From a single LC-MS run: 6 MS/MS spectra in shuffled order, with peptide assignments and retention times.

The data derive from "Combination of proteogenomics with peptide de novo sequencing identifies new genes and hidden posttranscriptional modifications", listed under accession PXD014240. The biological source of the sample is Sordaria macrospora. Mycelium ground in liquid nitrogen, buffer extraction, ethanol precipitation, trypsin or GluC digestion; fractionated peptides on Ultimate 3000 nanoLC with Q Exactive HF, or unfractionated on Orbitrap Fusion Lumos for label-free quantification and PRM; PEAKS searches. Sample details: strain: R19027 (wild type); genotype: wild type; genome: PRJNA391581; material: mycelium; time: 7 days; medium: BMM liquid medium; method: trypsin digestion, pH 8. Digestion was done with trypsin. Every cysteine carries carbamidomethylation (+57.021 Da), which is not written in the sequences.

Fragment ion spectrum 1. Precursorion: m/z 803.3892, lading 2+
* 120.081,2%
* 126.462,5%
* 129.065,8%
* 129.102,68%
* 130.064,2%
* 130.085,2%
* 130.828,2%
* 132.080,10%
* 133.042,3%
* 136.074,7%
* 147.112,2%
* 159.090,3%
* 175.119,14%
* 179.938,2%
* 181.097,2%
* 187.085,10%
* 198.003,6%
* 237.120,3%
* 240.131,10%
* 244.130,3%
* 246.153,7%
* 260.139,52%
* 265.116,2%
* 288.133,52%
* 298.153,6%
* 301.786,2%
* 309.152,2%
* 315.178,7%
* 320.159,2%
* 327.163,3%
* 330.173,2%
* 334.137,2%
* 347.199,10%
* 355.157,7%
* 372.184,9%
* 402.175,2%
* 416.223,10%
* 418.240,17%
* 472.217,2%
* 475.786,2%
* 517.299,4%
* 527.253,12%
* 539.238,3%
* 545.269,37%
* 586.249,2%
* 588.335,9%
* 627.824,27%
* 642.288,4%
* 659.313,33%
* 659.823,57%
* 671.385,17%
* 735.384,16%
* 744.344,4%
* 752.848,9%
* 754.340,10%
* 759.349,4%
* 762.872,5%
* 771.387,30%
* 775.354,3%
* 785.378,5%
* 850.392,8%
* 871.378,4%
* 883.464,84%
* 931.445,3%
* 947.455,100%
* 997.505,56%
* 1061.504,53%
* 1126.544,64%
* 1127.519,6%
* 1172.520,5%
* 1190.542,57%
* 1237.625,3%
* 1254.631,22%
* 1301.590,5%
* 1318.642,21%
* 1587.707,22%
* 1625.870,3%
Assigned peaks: [(175.119, "y1 +R"), (246.153, "y2 +A"), (347.199, "y3 +T"), (418.240, "y4 +A"), (517.299, "y5 +V"), (588.335, "y6 +A"), (735.384, "y7 +M(ox)"), (850.392, "y8 +D"), (947.455, "y9 +P"), (1061.504, "y10 +N"), (1190.542, "y11 +E"), (1318.642, "y12 +K"), (659.823, "y12^2+"), (288.133, "b2 +TW"), (416.223, "b3 +K"), (545.269, "b4 +E"), (659.313, "b5 +N"), (871.378, "b7 +PD"), (330.173, "y3-NH3"), (671.385, "y7-CH4SO"), (883.464, "y9-CH4SO"), (997.505, "y10-CH4SO"), (1126.544, "y11-CH4SO"), (1172.520, "y11-H2O"), (1254.631, "y12-CH4SO"), (1301.590, "y12-NH3"), (627.824, "y12-CH4SO^2+"), (744.344, "y13-NH3^2+"), (527.253, "b4-H2O"), (642.288, "b5-NH3"), (586.249, "b10-NH3^2+"), (260.139, "a2"), (771.387, "parent-CH4SO^2+"), (244.130, "internal ATA"), (315.178, "internal WK"), (372.184, "internal KEN"), (159.090, "W immonium")]
Suggested sequence: TWKENPDM(ox)AVATAR [0.99]
Elution time: 25.4 minutes

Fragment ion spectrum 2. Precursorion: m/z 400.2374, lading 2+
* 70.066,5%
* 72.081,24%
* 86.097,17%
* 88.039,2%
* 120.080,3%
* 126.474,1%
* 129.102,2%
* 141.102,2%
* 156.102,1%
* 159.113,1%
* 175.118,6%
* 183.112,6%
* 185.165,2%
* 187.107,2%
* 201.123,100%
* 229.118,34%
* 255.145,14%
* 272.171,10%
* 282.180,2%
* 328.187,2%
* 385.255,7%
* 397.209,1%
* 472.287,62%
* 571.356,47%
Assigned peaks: [(175.118, "y1 +R"), (272.171, "y2 +P"), (385.255, "y3 +I"), (472.287, "y4 +S"), (571.356, "y5 +V"), (229.118, "b2 +DL"), (328.187, "b3 +V"), (255.145, "y2-NH3"), (397.209, "b4-H2O"), (88.039, "a1"), (201.123, "a2"), (159.113, "internal VS-CO"), (187.107, "internal VS"), (70.066, "P immonium"), (72.081, "V immonium"), (86.097, "L/I immonium")]
Suggested sequence: DLVSIPR [0.98]
Elution time: 43.6 minutes

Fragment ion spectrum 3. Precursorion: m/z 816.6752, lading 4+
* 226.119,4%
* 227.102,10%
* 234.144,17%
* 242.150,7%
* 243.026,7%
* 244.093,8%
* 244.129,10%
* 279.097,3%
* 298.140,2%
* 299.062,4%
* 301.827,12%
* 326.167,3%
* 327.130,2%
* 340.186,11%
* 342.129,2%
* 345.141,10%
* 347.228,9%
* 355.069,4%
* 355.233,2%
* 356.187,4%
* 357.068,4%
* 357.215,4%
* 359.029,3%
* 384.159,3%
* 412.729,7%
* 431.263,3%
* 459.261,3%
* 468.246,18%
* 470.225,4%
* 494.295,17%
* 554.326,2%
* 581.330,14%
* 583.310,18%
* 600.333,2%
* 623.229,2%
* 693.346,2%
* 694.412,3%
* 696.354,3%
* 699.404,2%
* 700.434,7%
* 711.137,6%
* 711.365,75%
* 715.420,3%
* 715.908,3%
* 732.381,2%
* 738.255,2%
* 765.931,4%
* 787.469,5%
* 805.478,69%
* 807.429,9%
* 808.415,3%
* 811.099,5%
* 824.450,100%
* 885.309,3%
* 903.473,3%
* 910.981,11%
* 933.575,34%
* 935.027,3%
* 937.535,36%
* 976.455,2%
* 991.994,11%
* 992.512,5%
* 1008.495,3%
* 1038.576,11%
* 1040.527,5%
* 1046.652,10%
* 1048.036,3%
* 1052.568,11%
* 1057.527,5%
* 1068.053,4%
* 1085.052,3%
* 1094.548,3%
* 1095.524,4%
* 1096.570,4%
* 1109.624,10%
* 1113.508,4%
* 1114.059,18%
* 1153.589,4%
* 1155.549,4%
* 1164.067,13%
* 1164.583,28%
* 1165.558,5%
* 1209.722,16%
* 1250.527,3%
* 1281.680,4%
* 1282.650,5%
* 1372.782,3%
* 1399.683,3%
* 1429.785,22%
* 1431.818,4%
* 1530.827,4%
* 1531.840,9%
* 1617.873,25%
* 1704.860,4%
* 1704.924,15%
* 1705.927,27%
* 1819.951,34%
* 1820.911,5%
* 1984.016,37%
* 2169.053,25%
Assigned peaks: [(234.144, "y2 +SK"), (347.228, "y3 +L"), (494.295, "y4 +F"), (805.478, "y7 +PTI"), (933.575, "y8 +K"), (1046.652, "y9 +I"), (1209.722, "y10 +Y"), (1372.782, "y11 +Y"), (1429.785, "y12 +G"), (715.420, "y12^2+"), (1530.827, "y13 +T"), (765.931, "y13^2+"), (1617.873, "y14 +S"), (1704.924, "y15 +S"), (1819.951, "y16 +D"), (991.994, "y17^2+ +Y"), (2169.053, "y19 +GE"), (1085.052, "y19^2+"), (1164.067, "y21^2+ +TG"), (244.129, "b2 +KD"), (470.225, "b4 +PE"), (583.310, "b5 +L"), (711.365, "b6 +Q"), (356.187, "b6^2+"), (824.450, "b7 +L"), (412.729, "b7^2+"), (937.535, "b8 +I"), (1038.576, "b9 +T"), (1281.680, "b12 +GGE"), (787.469, "y7-H2O"), (1048.036, "y18-NH3^2+"), (1155.549, "y21-NH3^2+"), (226.119, "b2-H2O"), (227.102, "b2-NH3"), (693.346, "b6-H2O"), (807.429, "b7-NH3"), (242.150, "internal LQ"), (244.093, "internal GGE"), (279.097, "internal YD"), (327.130, "internal YY"), (340.186, "internal PEL"), (342.129, "internal DPE"), (345.141, "internal TGGE"), (355.233, "internal LQL"), (459.261, "internal PTIF"), (468.246, "internal PELQ"), (581.330, "internal PELQL"), (694.412, "internal PELQLI"), (1705.927, "y15 M+1")]
Suggested sequence: KDPELQLITGGEYDSSTGYYIKPTIFLSK [0.99]
Elution time: 78.7 minutes

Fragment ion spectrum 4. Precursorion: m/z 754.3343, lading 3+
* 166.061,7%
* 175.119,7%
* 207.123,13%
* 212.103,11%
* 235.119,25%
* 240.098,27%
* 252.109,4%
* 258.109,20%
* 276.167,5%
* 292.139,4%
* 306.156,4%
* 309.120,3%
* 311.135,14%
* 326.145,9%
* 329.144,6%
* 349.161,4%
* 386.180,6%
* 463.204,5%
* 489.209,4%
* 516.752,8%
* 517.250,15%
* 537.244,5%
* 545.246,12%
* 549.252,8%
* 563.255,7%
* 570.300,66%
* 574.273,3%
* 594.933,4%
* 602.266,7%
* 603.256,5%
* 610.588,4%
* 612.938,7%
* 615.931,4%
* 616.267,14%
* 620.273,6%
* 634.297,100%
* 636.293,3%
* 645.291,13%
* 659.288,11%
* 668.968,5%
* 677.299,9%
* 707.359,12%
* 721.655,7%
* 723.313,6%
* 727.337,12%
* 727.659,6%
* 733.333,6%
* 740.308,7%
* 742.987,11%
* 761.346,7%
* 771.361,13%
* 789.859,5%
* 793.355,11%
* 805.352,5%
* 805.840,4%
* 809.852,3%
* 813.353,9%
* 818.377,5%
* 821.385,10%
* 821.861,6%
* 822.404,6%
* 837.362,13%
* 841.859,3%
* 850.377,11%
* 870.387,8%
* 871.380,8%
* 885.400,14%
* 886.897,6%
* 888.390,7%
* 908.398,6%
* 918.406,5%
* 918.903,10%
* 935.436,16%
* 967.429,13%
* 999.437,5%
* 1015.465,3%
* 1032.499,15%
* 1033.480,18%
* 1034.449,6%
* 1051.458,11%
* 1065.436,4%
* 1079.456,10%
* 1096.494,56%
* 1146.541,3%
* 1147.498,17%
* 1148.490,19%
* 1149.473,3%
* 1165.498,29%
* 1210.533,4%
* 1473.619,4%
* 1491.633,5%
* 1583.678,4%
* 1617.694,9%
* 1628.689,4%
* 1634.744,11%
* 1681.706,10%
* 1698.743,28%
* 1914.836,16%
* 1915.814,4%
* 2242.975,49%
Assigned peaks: [(175.119, "y1 +R"), (276.167, "y2 +T"), (212.103, "y3^2+ +M(ox)"), (537.244, "y4 +N"), (634.297, "y5 +P"), (771.361, "y6 +H"), (386.180, "y6^2+"), (885.400, "y7 +N"), (999.437, "y8 +N"), (1096.494, "y9 +P"), (1210.533, "y10 +N"), (1698.743, "y16"), (918.406, "y17^2+ +H"), (258.109, "b2 +EQ"), (329.144, "b3 +A"), (563.255, "b5 +PH"), (620.273, "b6 +G"), (677.299, "b7 +G"), (888.390, "b10 +PGG"), (1051.458, "b11 +Y"), (1165.498, "b12 +N"), (570.300, "y5-CH4SO"), (707.359, "y6-CH4SO"), (935.436, "y8-CH4SO"), (1032.499, "y9-CH4SO"), (1079.456, "y9-NH3"), (1146.541, "y10-CH4SO"), (1634.744, "y16-CH4SO"), (1681.706, "y16-NH3"), (1914.836, "y18-H2O"), (1915.814, "y18-NH3"), (240.098, "b2-H2O"), (311.135, "b3-H2O"), (545.246, "b5-H2O"), (602.266, "b6-H2O"), (603.256, "b6-NH3"), (659.288, "b7-H2O"), (813.353, "b9-H2O"), (870.387, "b10-H2O"), (871.380, "b10-NH3"), (1034.449, "b11-NH3"), (1147.498, "b12-H2O"), (1148.490, "b12-NH3"), (1473.619, "b15-NH3"), (805.352, "b16-H2O^2+"), (805.840, "b16-NH3^2+"), (207.123, "internal PH-CO"), (235.119, "internal PH"), (252.109, "internal NH"), (292.139, "internal PHG"), (306.156, "internal APH"), (326.145, "internal NPN"), (349.161, "internal NHP"), (463.204, "internal PNNH"), (489.209, "internal YNPN"), (918.903, "y17^2+ M+1")]
Suggested sequence: EQAPHGGPGGYNPNNHPNM(ox)TR [0.99]
Elution time: 7.5 minutes

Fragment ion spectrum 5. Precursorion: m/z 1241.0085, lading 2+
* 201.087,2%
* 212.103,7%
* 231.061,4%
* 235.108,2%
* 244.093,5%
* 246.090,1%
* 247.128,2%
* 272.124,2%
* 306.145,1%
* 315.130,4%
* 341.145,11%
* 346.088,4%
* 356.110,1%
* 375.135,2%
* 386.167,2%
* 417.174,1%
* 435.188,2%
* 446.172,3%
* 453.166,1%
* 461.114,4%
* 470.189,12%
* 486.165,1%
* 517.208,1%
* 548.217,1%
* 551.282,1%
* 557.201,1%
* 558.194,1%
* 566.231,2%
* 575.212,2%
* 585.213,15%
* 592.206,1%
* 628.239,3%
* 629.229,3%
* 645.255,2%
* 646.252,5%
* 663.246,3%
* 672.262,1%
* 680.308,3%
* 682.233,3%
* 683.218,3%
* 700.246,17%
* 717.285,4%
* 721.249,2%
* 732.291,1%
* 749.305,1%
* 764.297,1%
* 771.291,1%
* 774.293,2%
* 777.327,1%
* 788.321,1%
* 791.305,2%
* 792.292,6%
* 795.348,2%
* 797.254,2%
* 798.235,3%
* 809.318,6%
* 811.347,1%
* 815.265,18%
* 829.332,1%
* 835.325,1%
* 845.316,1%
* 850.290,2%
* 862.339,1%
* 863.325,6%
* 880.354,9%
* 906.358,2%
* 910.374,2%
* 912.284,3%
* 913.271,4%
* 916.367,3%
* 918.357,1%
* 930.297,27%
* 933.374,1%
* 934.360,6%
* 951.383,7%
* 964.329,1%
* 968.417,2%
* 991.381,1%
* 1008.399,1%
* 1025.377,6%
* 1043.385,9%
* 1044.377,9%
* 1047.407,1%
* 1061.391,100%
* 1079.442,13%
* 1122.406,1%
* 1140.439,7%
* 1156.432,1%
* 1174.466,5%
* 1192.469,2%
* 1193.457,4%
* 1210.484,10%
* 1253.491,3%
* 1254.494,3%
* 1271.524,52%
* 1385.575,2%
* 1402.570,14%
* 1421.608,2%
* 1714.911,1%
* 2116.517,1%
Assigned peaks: [(247.128, "y2 +DL"), (592.206, "y5 +DDD"), (721.249, "y6 +E"), (850.290, "y7 +E"), (964.329, "y8 +N"), (1061.391, "y9 +P"), (1174.466, "y10 +L"), (1271.524, "y11 +P"), (1402.570, "y12 +M"), (235.108, "b2 +YA"), (306.145, "b3 +A"), (435.188, "b4 +E"), (566.231, "b5 +M"), (809.318, "b7 +NE"), (880.354, "b8 +A"), (951.383, "b9 +A"), (1079.442, "b10 +Q"), (1210.484, "b11 +M"), (1043.385, "y9-H2O"), (1044.377, "y9-NH3"), (1254.494, "y11-NH3"), (417.174, "b4-H2O"), (548.217, "b5-H2O"), (663.246, "b6-NH3"), (791.305, "b7-H2O"), (792.292, "b7-NH3"), (862.339, "b8-H2O"), (863.325, "b8-NH3"), (933.374, "b9-H2O"), (934.360, "b9-NH3"), (1192.469, "b11-H2O"), (1193.457, "b11-NH3"), (201.087, "internal AE"), (212.103, "internal PN"), (231.061, "internal DD"), (244.093, "internal NE"), (246.090, "internal MN"), (272.124, "internal AAE"), (315.130, "internal NEA"), (341.145, "internal PNE"), (346.088, "internal DDD"), (375.135, "internal EMN"), (386.167, "internal NEAA"), (446.172, "internal AEMN"), (461.114, "internal DDDD"), (470.189, "internal PNEE"), (551.282, "internal PLPNE"), (585.213, "internal PNEED")]
Suggested sequence: YAAEMNEAAQMPLPNEEDDDDL [0.99]
Elution time: 75.4 minutes

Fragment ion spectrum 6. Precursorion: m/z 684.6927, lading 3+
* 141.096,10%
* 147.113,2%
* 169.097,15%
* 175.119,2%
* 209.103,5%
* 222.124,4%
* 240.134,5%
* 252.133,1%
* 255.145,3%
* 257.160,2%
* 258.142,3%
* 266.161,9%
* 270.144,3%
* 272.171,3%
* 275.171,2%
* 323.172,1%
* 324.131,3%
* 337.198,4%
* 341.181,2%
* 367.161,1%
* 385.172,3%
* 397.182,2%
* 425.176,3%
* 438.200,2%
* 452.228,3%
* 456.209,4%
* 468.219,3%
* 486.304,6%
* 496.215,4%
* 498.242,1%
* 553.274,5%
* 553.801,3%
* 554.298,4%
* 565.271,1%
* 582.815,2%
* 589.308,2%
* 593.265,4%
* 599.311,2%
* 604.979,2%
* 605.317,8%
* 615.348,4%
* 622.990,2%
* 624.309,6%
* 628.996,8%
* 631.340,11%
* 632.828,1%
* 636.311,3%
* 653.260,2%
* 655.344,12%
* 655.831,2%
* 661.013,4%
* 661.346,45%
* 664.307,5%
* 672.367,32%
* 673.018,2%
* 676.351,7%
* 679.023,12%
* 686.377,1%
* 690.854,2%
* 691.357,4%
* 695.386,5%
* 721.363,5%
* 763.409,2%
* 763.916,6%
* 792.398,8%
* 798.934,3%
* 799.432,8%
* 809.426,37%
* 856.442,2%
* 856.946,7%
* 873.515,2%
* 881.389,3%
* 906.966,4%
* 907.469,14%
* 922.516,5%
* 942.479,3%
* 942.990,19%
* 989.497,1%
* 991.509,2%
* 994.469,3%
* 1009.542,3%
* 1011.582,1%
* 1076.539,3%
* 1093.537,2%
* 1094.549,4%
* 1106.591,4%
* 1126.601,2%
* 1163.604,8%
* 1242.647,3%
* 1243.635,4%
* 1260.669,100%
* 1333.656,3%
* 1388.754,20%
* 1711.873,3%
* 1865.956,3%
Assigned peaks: [(175.119, "y1 +R"), (272.171, "y2 +P"), (486.304, "y4 +TL"), (615.348, "y5 +E"), (672.367, "y6 +G"), (809.426, "y7 +H"), (922.516, "y8 +L"), (1009.542, "y9 +S"), (1106.591, "y10 +P"), (553.801, "y10^2+"), (1163.604, "y11 +G"), (1260.669, "y12 +P"), (1388.754, "y13 +K"), (763.409, "y14^2+ +H"), (798.934, "y15^2+ +A"), (1711.873, "y16 +D"), (856.442, "y16^2+"), (906.966, "y17^2+ +T"), (604.979, "y17^3+"), (942.479, "y18^2+ +A"), (661.013, "y19^3+ +P"), (169.097, "b2 +AP"), (240.134, "b3 +A"), (341.181, "b4 +T"), (456.209, "b5 +D"), (664.307, "b7 +AH"), (792.398, "b8 +K"), (1243.635, "b13"), (690.854, "b14^2+ +H"), (255.145, "y2-NH3"), (655.344, "y6-NH3"), (1242.647, "y12-H2O"), (686.377, "y13-NH3^2+"), (1865.956, "y18-H2O"), (222.124, "b3-H2O"), (323.172, "b4-H2O"), (438.200, "b5-H2O"), (636.311, "a7"), (679.023, "parent-NH3^3+"), (209.103, "internal AH"), (252.133, "internal PGP"), (266.161, "internal HK"), (270.144, "internal PAT"), (324.131, "internal DAH"), (337.198, "internal AHK"), (385.172, "internal PATD"), (425.176, "internal TDAH"), (452.228, "internal DAHK"), (589.308, "internal PGPSLH"), (593.265, "internal PATDAH")]
Suggested sequence: APATDAHKPGPSLHGETLPR [0.99]
Elution time: 15.9 minutes